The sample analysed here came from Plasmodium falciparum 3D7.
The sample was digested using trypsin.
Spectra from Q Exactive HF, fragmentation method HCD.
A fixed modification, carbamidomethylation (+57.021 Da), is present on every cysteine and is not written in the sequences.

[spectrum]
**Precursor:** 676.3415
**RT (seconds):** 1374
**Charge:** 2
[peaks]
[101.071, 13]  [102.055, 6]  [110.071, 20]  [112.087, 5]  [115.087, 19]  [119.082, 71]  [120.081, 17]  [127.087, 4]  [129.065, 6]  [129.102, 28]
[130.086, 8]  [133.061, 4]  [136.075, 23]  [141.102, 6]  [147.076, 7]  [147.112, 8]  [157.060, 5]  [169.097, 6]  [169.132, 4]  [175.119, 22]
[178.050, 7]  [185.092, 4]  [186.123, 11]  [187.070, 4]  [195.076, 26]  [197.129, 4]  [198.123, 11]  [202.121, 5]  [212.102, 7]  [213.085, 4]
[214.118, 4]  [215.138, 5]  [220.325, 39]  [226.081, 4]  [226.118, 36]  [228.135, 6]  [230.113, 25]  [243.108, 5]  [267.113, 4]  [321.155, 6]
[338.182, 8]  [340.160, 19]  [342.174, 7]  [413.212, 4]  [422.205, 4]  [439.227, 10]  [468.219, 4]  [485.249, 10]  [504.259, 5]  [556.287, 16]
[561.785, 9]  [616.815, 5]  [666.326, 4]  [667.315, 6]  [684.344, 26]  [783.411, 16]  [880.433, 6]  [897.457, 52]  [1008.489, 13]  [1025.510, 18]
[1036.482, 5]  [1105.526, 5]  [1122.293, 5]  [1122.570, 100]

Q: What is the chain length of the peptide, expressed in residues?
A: 11 amino acid residues.

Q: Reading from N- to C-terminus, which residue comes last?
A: It is arginine (R).

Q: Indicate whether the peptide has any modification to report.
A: The answer is no.

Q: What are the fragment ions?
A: y(1) +R (175.119), y(2) +Y (338.182), y(3) +F (485.249), y(4) +A (556.287), y(5) +Q (684.344), y(6) +V (783.411), y(7) +N (897.457), y(8) +Q (1025.510), y(9) +P (1122.570), y(9)^2 (561.785), b(2) +TQ (230.113), y(2)-NH3 (321.155), y(3)-NH3 (468.219), y(5)-NH3 (667.315), y(7)-NH3 (880.433), y(8)-NH3 (1008.489), b(2)-H2O (212.102), b(2)-NH3 (213.085), a(2) (202.121), int NV-CO (186.123), int QP-CO (198.123), int NV (214.118), int QP (226.118), int VQ (228.135), int QN (243.108), int PQN (340.160), int QNV (342.174), int NVQA (413.212), int PQNV (439.227), imm(Q) (101.071), imm(R-NH3) (112.087), imm(F) (120.081), imm(Y) (136.075)

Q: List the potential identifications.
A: TQPQNVQAFYR - firm, 99%

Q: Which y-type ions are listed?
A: y1, y2, y3, y4, y5, y6, y7, y8 and y9.